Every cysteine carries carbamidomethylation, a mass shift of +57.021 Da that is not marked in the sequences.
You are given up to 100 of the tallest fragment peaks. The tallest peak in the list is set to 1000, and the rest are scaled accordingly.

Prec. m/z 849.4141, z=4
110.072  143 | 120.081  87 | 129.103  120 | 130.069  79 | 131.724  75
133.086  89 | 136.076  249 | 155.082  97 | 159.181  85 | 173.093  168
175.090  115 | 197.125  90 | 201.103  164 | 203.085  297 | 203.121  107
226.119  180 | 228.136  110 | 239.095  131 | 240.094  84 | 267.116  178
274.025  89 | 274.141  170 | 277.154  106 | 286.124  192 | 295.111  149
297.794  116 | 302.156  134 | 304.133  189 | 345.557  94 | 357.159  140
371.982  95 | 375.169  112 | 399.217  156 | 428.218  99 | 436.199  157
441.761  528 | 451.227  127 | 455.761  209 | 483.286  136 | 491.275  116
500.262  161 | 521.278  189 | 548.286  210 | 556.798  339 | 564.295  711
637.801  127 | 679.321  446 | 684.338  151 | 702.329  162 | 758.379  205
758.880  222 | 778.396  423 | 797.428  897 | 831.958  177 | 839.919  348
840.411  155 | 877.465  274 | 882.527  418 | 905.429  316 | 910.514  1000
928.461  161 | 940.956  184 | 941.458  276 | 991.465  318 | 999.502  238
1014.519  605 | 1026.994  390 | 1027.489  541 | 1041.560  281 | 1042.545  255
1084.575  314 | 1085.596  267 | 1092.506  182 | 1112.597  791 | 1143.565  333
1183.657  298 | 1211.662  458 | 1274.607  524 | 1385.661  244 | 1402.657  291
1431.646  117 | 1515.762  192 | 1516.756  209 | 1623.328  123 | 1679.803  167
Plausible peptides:
1. LNLREGNIMAVMATAMYLQMEHVVDTCRK (good, 90%)
Elemental formula: C143H240N42O43S5; Calculated monoisotopic mass: 3393.6488 Da; Mass error: -6.3 ppm; Backbone bonds with an ion: 20 of 28; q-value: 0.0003; Protein: B-cell lymphoma 6 protein (BCL6, P41182); Species: Homo sapiens; Stretches of unproven order: L1-N2, L3-N7, T26-K29
Matched peaks: 110.072 is imm. H, 129.103 is y1-H2O, 136.076 is imm. Y, 155.082 is int(AT-H2O), 173.093 is int(AT), 175.090 is int(MA-CO), 203.085 is int(MA), 228.136 is b2, 267.116 is int(MY-CO), 274.141 is y4-NH3²⁺, 277.154 is int(YL), 286.124 is int(MAT-H2O), 295.111 is int(MY), 302.156 is int(MAV), 304.133 is int(MAT), 375.169 is int(MATA), 399.217 is b7²⁺, 455.761 is b8²⁺, 521.278 is b9²⁺, 548.286 is b10-NH3²⁺, 556.798 is b10²⁺, 564.295 is y4, 637.801 is y10²⁺, 679.321 is y5, 758.379 is y12²⁺, 758.880 is y12²⁺ 13C, 778.396 is y6, 797.428 is b7, 839.919 is y13²⁺, 877.465 is y7, 905.429 is y14²⁺, 910.514 is b8, 940.956 is y15²⁺, 941.458 is y15²⁺ 13C, 991.465 is y16²⁺, 1014.519 is y8, 1026.994 is y17²⁺, 1027.489 is y17²⁺ 13C, 1041.560 is b9, 1092.506 is y18²⁺, 1112.597 is b10, 1143.565 is y9, 1211.662 is b11, 1274.607 is y10, 1402.657 is y11, 1515.762 is y12, 1516.756 is y12 13C

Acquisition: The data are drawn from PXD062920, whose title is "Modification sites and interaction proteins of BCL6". Species of origin: Homo sapiens. The study maps post-translational modification sites of the transcriptional repressor BCL6 and identifies its interacting proteins. BCL6 immunocomplexes were separated by gel, and the BCL6 band was excised and analysed by mass spectrometry. Sample details: material: BCL6 immunocomplex gel band; extract: BCL6 immunoprecipitation, in-gel trypsin digest; treatment: bait: BCL6. For digestion, trypsin was used. Acquisition: HCD on Orbitrap Fusion Lumos.